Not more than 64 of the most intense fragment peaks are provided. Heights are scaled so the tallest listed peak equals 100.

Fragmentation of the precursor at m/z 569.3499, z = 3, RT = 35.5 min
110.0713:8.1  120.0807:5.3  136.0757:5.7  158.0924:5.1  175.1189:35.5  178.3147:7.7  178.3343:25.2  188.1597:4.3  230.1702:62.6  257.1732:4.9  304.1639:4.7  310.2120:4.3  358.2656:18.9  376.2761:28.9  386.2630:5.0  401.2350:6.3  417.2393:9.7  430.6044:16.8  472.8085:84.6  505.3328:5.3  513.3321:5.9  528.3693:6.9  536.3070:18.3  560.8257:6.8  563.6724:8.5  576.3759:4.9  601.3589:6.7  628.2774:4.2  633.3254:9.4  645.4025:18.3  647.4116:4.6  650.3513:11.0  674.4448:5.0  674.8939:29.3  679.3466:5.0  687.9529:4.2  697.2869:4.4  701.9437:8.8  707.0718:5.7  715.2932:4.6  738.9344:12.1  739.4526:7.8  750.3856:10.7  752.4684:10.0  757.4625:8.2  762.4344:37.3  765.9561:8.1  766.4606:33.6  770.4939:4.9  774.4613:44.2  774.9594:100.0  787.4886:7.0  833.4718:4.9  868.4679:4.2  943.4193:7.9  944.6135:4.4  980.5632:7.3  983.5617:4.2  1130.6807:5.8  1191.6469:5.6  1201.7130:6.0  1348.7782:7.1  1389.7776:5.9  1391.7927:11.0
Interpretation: [TMT6plex]-KFAADAVK[TMT6plex]LER
Confidence: 90%
Close rivals: K[TMT6plex]FAADAVK[TMT6plex]LER (prob. 10%)
Modifications: a TMT 6/10/11-plex tag on the N-terminus and a TMT 6/10/11-plex tag on K8
Precursor error: -0.8 ppm
Share of listed intensity explained: 47%
Cleavages seen: 9 of 10
Order not fixed by the main ion series: V7-K8
Labelled peaks for the leading candidate:
110.0713:8.1 [none]  120.0807:5.3 [imm(F)]  136.0757:5.7 [none]  158.0924:5.1 [y1-NH3]  175.1189:35.5 [y1]  178.3147:7.7 [none]  178.3343:25.2 [none]  188.1597:4.3 [none]  230.1702:62.6 [tag ion]  257.1732:4.9 [none]  304.1639:4.7 [y2]  310.2120:4.3 [none]  358.2656:18.9 [b1]  376.2761:28.9 [none]  386.2630:5.0 [none]  401.2350:6.3 [none]  417.2393:9.7 [none]  430.6044:16.8 [none]  472.8085:84.6 [y6 2+]  505.3328:5.3 [b2]  513.3321:5.9 [none]  528.3693:6.9 [internal-AVK[TMT6plex]]  536.3070:18.3 [none]  560.8257:6.8 [none]  563.6724:8.5 [p-NH3 3+]  576.3759:4.9 [b3]  601.3589:6.7 [y9 2+]  628.2774:4.2 [none]  633.3254:9.4 [none]  645.4025:18.3 [b8 2+]  647.4116:4.6 [b4]  650.3513:11.0 [none]  674.4448:5.0 [none]  674.8939:29.3 [y10 2+]  679.3466:5.0 [none]  687.9529:4.2 [none]  697.2869:4.4 [none]  701.9437:8.8 [b9 2+]  707.0718:5.7 [none]  715.2932:4.6 [none]  738.9344:12.1 [none]  739.4526:7.8 [none]  750.3856:10.7 [none]  752.4684:10.0 [none]  757.4625:8.2 [none]  762.4344:37.3 [b5]  765.9561:8.1 [none]  766.4606:33.6 [b10 2+]  770.4939:4.9 [none]  774.4613:44.2 [none]  774.9594:100.0 [none]  787.4886:7.0 [none]  833.4718:4.9 [b6]  868.4679:4.2 [none]  943.4193:7.9 [none]  944.6135:4.4 [y6]  980.5632:7.3 [none]  983.5617:4.2 [none]  1130.6807:5.8 [y8]  1191.6469:5.6 [none]  1201.7130:6.0 [y9]  1348.7782:7.1 [y10]  1389.7776:5.9 [none]  1391.7927:11.0 [none]

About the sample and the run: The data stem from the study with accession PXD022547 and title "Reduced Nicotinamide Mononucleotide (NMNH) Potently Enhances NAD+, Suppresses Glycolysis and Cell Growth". Material from Homo sapiens was analysed. Sample details: material: cultured cells. Enzymatic digestion was performed using trypsin. Run on Orbitrap Fusion Lumos, fragmented with HCD.